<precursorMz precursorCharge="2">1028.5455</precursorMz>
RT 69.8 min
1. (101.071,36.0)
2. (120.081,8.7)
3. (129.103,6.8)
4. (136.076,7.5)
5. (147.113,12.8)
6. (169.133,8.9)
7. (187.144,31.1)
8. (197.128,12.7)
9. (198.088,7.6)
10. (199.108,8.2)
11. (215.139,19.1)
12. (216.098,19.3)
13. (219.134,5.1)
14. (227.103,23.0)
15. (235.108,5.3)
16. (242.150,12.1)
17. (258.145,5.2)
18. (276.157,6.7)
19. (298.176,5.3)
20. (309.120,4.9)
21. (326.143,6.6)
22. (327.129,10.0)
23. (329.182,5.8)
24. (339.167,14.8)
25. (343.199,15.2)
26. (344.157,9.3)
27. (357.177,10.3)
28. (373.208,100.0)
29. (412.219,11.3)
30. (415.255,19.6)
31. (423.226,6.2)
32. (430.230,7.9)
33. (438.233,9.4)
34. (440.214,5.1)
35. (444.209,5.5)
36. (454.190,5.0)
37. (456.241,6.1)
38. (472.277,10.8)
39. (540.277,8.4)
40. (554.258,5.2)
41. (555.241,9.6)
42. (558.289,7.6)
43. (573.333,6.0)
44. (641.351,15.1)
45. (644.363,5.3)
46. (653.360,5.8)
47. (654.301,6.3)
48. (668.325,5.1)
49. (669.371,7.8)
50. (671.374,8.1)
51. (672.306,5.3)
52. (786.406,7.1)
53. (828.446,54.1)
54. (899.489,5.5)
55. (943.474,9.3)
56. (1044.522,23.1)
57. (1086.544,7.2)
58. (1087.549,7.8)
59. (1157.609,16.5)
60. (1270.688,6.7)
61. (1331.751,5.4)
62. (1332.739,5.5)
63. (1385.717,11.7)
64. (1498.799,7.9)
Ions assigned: 101.071 is immonium Q; 129.103 is y1-H2O; 147.113 is y1; 187.144 is a2; 197.128 is b2-H2O; 198.088 is internal-QS-H2O; 199.108 is internal-PE-CO; 215.139 is b2; 216.098 is internal-QS; 227.103 is internal-PE; 242.150 is internal-LQ; 258.145 is y2-H2O; 276.157 is y2; 298.176 is internal-TVP; 329.182 is internal-LQS; 343.199 is b3; 344.157 is internal-QSQ; 357.177 is internal-QLD; 373.208 is y3; 412.219 is b4-H2O; 430.230 is b4; 444.209 is internal-SQLD; 472.277 is y4; 540.277 is b5-H2O; 558.289 is b5; 644.363 is y6; 653.360 is b6-H2O; 671.374 is b6; 786.406 is b7; 828.446 is y8; 899.489 is b8; 943.474 is y9; 1044.522 is y10; 1157.609 is y11; 1270.688 is y12; 1385.717 is y13; 1498.799 is y14
Candidates:
#1 TLQSQLDLLTDPSATVPEK, probability 99%
Formula: C89H150N22O33; Monoisotopic mass: 2055.0736 Da; Precursor mass error: +1.4 ppm; Explained intensity: 73%; Bonds covered: 15 of 18; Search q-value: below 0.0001

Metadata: The biological material was derived from Drosophila melanogaster. Enzymatic digestion was performed using trypsin. These are HCD spectra acquired on Q Exactive.